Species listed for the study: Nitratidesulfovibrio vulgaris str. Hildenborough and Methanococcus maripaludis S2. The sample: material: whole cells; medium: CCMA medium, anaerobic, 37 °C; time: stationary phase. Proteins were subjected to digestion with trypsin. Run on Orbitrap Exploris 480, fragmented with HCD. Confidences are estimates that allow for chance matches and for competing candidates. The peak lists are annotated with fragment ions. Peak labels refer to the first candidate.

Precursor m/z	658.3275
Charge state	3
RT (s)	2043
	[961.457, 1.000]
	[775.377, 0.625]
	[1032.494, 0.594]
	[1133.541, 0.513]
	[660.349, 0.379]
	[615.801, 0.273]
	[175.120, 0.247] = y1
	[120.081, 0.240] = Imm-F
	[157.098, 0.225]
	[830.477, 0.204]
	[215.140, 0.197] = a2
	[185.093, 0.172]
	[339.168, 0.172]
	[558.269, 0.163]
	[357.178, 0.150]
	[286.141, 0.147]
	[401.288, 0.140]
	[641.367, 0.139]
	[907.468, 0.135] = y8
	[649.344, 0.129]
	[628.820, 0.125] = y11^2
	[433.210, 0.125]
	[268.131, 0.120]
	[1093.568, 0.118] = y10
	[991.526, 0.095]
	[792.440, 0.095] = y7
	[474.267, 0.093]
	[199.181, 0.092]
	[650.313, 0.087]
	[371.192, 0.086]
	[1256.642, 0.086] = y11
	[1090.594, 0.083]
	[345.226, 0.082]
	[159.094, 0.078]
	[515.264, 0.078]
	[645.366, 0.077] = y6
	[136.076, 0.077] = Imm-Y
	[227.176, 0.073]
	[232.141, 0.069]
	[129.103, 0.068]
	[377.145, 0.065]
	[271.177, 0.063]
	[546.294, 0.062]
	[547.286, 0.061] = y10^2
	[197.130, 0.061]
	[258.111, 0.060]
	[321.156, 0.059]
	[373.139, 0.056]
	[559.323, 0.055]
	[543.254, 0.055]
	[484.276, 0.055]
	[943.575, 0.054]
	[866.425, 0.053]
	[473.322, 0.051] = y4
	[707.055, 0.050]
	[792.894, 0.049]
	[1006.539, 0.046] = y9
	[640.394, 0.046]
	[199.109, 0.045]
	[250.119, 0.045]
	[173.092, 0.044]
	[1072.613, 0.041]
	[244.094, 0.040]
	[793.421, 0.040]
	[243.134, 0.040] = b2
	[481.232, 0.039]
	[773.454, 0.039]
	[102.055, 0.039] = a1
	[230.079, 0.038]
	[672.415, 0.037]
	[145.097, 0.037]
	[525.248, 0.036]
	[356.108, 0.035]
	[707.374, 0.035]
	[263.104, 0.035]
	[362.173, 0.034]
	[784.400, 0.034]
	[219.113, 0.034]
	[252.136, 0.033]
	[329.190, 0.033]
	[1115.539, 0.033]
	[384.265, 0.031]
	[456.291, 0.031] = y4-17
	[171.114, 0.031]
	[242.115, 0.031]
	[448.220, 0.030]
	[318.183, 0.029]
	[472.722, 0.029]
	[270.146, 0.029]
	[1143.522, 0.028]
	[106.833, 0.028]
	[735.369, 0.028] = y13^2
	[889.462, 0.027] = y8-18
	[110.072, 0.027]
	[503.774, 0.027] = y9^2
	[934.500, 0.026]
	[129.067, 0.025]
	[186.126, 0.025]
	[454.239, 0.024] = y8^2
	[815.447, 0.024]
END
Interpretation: EIFNNVYSVDFGDGLKR (prob. 85%)
Formula: C89H133N23O28
Error: -4.2 ppm
Matched intensity: 18%
Bonds covered: 10 of 16
Protein match: Fibrillarin-like rRNA/tRNA 2'-O-methyltransferase (flpA, A6VJQ1)
Species: Methanococcus maripaludis
Neutral mass: 1971.961 Da
Likely also present: SPTAWDWELGR (2+), giving 185.09 b2, 232.14 y2, 286.14 b3, 345.23 y3, 357.18 b4, 474.27 y4, 660.35 y5, 775.38 y6, 961.46 y7, 1032.49 y8, 1133.54 y9, 1143.52 b10